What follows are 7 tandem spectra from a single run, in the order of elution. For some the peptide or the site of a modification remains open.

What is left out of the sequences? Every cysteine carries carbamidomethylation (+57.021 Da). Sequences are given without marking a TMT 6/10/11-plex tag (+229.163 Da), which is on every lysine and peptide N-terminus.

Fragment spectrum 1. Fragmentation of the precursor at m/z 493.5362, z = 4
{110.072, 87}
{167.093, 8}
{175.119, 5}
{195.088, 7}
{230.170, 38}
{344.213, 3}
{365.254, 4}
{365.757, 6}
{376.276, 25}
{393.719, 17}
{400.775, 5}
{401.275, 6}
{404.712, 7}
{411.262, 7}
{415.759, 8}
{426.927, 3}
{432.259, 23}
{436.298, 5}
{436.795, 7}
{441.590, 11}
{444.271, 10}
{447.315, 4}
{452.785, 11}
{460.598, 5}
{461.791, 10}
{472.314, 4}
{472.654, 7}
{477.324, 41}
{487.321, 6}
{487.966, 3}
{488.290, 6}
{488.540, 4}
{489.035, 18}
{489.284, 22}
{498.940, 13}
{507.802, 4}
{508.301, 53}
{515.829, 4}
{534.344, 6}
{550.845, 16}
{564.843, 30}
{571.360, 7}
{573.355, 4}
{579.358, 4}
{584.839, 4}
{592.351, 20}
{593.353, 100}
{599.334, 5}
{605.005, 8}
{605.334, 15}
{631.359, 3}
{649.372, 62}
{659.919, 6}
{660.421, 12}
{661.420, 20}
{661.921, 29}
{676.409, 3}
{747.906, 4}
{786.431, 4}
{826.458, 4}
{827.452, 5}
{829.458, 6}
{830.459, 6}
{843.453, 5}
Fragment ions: H immonium at 110.072, internal GH-28 at 167.093, internal GH at 195.088, tag ion at 230.170, b1 at 344.213, y1 at 376.276, y5(2+) at 393.719, b3(2+) at 415.759, b8(3+) at 441.590, b4(2+) at 444.271, b9(3+) at 460.598, y2 at 477.324, parent-18(4+) at 489.035, parent-17(4+) at 489.284, b10(3+) at 498.940, b5(2+) at 508.301, b6(2+) at 564.843, b7-17(2+) at 584.839, y3 at 592.351, b7(2+) at 593.353, y4-18 at 631.359, y4 at 649.372, b10(2+) at 747.906, y5 at 786.431, y6 at 843.453
Candidate sequences:
  NEKGQLGHGDTK (0.99)
Molecular formula: C76[13C]12H146N21[15N]3O26
Monoisotopic mass: 1970.1154 Da
Cleavages seen: 10 of 11
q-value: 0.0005
Source protein: Protein RCC2 (Rcc2, Q8BK67)

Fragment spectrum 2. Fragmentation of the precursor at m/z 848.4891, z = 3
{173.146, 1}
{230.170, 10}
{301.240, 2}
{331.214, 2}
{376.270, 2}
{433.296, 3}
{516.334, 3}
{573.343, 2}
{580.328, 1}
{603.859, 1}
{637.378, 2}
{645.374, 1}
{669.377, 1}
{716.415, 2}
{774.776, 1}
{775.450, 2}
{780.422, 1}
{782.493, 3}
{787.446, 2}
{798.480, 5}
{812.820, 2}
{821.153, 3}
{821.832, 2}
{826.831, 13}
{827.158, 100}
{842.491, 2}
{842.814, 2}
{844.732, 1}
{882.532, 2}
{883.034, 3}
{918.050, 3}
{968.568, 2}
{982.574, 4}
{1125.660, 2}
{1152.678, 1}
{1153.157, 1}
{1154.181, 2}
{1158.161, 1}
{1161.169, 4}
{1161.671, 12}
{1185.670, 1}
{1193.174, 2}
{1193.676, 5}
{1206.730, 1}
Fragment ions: tag ion at 230.170, b1 at 331.214, y1 at 376.270, y2 at 433.296, y3-64 at 516.334, b3 at 573.343, y3 at 580.328, b6(2+) at 603.859, y8-64(2+) at 637.378, y4-64 at 645.374, y8(2+) at 669.377, y5-64 at 716.415, y5 at 780.422, b7(2+) at 782.493, y6-64 at 787.446, parent-64(3+) at 827.158, parent-18(3+) at 842.491, parent-17(3+) at 842.814, b9(2+) at 882.532, b9(2+) M+1 at 883.034, b10(2+) at 918.050, b11(2+) at 982.574, b6 at 1206.730
Candidate sequences:
  TIEKFEKEAAEM(+15.99)GK (0.90)
Molecular formula: C102[13C]16H195N21[15N]4O33S
Monoisotopic mass: 2542.4488 Da
Cleavages seen: 9 of 13
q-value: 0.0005

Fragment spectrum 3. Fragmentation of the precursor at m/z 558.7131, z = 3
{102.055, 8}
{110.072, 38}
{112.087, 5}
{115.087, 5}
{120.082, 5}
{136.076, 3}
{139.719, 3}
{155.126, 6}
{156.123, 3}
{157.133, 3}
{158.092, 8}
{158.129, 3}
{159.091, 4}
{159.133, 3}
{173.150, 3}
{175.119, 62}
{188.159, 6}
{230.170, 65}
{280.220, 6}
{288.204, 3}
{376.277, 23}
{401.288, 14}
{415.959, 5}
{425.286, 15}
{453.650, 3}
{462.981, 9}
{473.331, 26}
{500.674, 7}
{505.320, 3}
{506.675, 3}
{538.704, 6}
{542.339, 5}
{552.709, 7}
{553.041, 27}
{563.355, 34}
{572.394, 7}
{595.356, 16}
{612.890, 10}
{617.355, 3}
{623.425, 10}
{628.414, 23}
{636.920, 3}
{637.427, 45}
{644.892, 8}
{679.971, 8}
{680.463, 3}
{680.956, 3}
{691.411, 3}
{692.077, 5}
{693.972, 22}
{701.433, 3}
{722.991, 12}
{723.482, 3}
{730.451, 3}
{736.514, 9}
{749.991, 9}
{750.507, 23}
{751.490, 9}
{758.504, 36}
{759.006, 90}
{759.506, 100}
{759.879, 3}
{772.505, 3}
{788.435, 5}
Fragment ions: E immonium at 102.055, R-17 immonium at 112.087, y1-17 at 158.092, y1 at 175.119, tag ion at 230.170, y2 at 288.204, y3 at 401.288, parent-18(3+) at 552.709, parent-17(3+) at 553.041, y5 at 617.355, b5-18(2+) at 628.414, b5(2+) at 637.427, b6(2+) at 693.972, y6 at 730.451, b7(2+) at 750.507
Candidate sequences:
  KKLSELLR (0.80)
  KKISELIR (0.15)
I/L variants: identical fragment masses.

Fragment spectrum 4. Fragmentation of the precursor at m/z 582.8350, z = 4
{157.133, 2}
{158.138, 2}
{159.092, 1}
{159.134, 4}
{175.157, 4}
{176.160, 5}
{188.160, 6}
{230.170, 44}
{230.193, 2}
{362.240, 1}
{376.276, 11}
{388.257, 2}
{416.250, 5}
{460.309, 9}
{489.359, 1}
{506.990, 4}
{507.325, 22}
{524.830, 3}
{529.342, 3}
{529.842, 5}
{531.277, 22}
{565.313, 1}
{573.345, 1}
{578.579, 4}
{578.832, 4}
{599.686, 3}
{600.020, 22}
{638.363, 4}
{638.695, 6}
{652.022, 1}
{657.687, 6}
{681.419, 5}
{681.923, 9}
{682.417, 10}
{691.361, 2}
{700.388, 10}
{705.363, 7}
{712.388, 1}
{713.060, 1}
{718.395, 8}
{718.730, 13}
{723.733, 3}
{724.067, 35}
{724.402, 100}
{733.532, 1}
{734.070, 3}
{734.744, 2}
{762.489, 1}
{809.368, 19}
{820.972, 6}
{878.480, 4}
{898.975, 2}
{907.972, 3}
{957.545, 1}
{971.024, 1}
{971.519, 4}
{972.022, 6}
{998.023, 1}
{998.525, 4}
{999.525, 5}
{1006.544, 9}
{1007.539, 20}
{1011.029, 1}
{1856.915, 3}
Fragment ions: W immonium at 159.092, tag ion at 230.170, y1 at 376.276, a1 at 388.257, b1 at 416.250, y3(2+) at 460.309, y6(3+) at 507.325, y4(2+) at 524.830, b2 at 531.277, y5-17(2+) at 573.345, parent-17(4+) at 578.579, parent-17(4+) M+1 at 578.832, y8(3+) at 600.020, y9(3+) at 638.363, y9(3+) M+1 at 638.695, b7(2+) at 705.363, y2 at 733.532, b4 at 809.368
Candidate sequences:
  WDYDKNEWKK (0.99)
Molecular formula: C98[13C]16H170N20[15N]4O27
Monoisotopic mass: 2327.3085 Da
Cleavages seen: 7 of 9
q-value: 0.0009
Source protein: Cytochrome c oxidase subunit 4 isoform 1, mitochondrial (Cox4i1, P19783)

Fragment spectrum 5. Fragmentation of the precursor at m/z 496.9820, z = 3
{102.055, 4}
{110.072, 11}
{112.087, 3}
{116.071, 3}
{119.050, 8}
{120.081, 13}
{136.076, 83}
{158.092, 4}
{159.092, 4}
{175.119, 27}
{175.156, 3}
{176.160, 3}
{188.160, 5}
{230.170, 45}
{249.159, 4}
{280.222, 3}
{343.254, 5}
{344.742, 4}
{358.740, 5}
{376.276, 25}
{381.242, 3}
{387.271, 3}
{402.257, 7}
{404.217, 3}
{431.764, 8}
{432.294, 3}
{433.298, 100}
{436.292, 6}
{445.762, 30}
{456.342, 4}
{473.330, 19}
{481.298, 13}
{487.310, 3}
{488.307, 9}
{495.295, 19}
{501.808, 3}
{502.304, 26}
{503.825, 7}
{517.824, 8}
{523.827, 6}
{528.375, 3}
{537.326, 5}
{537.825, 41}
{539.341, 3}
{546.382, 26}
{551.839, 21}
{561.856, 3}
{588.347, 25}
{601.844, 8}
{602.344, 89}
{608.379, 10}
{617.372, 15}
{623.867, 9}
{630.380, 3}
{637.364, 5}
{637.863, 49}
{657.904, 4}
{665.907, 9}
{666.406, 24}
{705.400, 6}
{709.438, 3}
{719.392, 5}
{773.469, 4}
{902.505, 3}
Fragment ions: E immonium at 102.055, R-17 immonium at 112.087, y1-17 at 158.092, W immonium at 159.092, y1 at 175.119, tag ion at 230.170, b2(2+) at 358.740, y3 at 387.271, b3(2+) at 402.257, b4(2+) at 495.295, b5(2+) at 551.839, b6(2+) at 608.379, y6 at 773.469, y7 at 902.505
Candidate sequences:
  KESWILVR (0.90)
Molecular formula: C64[13C]8H119N15[15N]2O16
Monoisotopic mass: 1487.9230 Da
Cleavages seen: 7 of 7
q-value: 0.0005
Source protein: RUS family member 1 (Rusf1, Q91W34)

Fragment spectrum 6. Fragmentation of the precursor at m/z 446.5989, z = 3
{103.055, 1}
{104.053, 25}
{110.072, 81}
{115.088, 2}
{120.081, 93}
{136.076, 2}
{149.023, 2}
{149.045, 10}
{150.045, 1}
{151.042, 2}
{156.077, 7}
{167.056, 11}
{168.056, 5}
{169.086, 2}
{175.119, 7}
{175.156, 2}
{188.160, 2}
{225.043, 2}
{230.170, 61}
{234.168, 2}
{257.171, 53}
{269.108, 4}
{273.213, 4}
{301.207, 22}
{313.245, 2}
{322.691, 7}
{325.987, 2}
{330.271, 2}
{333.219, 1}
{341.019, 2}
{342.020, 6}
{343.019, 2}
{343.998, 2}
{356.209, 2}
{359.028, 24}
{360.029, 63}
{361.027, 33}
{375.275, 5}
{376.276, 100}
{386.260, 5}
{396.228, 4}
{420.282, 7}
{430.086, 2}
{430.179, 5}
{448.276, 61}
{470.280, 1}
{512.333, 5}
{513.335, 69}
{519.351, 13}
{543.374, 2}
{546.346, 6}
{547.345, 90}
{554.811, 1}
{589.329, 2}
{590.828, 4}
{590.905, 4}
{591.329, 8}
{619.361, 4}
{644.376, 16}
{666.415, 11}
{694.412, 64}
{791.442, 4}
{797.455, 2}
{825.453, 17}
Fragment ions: M immonium at 104.053, H immonium at 110.072, F immonium at 120.081, tag ion at 230.170, y2(2+) at 257.171, internal MH at 269.108, a1 at 273.213, b1 at 301.207, y3(2+) at 322.691, y1 at 376.276, y4(2+) at 396.228, a2 at 420.282, b2 at 448.276, y2 at 513.335, a3 at 519.351, b3 at 547.345, y3 at 644.376, a4 at 666.415, b4 at 694.412, y4 at 791.442, a5 at 797.455, b5 at 825.453
Candidate sequences:
  AFVFMHK (0.99)
Molecular formula: C59[13C]8H102N12[15N]2O12S
Monoisotopic mass: 1336.7731 Da
Cleavages seen: 6 of 6
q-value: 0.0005
Source protein: Pre-mRNA-splicing factor SYF1 (Xab2, Q9DCD2)

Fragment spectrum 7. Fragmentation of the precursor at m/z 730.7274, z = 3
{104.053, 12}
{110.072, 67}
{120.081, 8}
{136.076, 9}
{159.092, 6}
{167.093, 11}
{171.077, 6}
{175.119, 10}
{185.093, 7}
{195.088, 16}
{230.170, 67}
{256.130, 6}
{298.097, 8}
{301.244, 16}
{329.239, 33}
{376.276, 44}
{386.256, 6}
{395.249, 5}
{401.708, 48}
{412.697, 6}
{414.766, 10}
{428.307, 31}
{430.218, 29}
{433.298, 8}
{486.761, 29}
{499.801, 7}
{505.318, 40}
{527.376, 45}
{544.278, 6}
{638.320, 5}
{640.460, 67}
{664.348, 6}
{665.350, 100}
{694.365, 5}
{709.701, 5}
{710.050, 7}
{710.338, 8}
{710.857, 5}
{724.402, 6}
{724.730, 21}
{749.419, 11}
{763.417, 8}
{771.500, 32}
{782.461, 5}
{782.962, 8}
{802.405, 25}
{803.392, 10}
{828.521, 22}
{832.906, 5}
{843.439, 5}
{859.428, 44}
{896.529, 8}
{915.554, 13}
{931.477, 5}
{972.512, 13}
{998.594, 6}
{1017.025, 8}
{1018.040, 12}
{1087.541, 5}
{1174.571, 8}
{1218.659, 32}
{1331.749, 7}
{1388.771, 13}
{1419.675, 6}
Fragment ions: M immonium at 104.053, H immonium at 110.072, internal GH-28 at 167.093, internal GH at 195.088, tag ion at 230.170, internal HC at 298.097, a1 at 301.244, b1 at 329.239, y1 at 376.276, y4(2+) at 401.708, b2 at 428.307, y5(2+) at 430.218, y6(2+) at 486.761, y2 at 505.318, b3 at 527.376, y7(2+) at 544.278, y9(2+) at 638.320, b4 at 640.460, y3 at 665.350, y11(2+) at 710.338, parent-18(3+) at 724.730, b13(2+) at 763.417, b5 at 771.500, y4 at 802.405, b6 at 828.521, b14(2+) at 843.439, y5 at 859.428, b7 at 915.554, y15(2+) at 931.477, y6 at 972.512, b8-18 at 998.594, y7 at 1087.541, y8 at 1174.571, b10 at 1218.659, b11 at 1331.749, b12 at 1388.771, y11 at 1419.675
Candidate sequences:
  VVVLMGSTSDLGHCEK (0.99)
Molecular formula: C88[13C]8H162N22[15N]2O29S2
Monoisotopic mass: 2189.1590 Da
Cleavages seen: 15 of 15
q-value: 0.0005
Source protein: Bifunctional phosphoribosylaminoimidazole carboxylase/phosphoribosylaminoimidazole succinocarboxamide synthetase (Paics, Q9DCL9)

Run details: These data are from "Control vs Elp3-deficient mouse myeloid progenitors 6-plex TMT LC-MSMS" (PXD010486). The sample derives from Mus musculus. The study asks how loss of the tRNA-modifying Elongator subunit Elp3 changes the proteome of mouse bone marrow myeloid progenitors. Three pooled control (Elp3fl/fl) and three Elp3-deficient (Elp3fl/fl vav-iCre) samples were labelled with TMT 6-plex, combined and analysed together. The peptides come from proteins digested with trypsin. Acquisition instrument: Q Exactive.